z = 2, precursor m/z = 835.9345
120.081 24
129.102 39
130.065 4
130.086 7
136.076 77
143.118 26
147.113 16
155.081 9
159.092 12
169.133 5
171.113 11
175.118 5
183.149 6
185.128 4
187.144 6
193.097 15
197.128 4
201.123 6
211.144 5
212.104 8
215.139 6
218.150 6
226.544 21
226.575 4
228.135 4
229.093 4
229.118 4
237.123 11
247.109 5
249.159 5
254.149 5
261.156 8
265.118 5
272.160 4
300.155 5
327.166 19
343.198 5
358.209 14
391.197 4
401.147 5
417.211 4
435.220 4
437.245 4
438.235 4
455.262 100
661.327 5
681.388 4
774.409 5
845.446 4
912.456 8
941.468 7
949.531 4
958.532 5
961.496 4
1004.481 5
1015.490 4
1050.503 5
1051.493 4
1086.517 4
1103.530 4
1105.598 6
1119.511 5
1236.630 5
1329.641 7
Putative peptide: GIYTMFLNYIPPNK, 95%
Mass error: +0.4 ppm | Bond coverage: 10 of 13 | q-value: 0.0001 | Species: Fervidobacterium pennivorans | Order taken from the database: G1-I2, Y3-T4, N8-Y9
Fragment ions:
- Imm-F, 120.08
- y1-H2O, 129.10
- y1-NH3, 130.09
- Imm-Y, 136.08
- a2, 143.12
- y1, 147.11
- b2, 171.11
- internal IP-CO, 183.15
- internal IP, 211.14
- internal PN, 212.10
- internal LN, 228.14
- internal YT-CO, 237.12
- internal YT-H2O, 247.11
- y2, 261.16
- internal YT, 265.12
- y3, 358.21
- internal LNY, 391.20
- b4-H2O, 417.21
- b4, 435.22
- y4-NH3, 438.24
- y4, 455.26
- y7, 845.45
- y8, 958.53
- b9, 1103.53
- y9, 1105.60
- y10, 1236.63

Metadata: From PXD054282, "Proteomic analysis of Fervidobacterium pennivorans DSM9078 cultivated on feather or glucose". Source organism: Fervidobacterium pennivorans DSM 9078. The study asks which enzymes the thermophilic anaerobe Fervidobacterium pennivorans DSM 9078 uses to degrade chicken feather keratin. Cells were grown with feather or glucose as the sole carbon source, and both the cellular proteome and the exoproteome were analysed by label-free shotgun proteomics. Sample details: strain: DSM 9078; genome: CP003260. Proteolysis was carried out with trypsin. Instrument of acquisition: Orbitrap Exploris 480.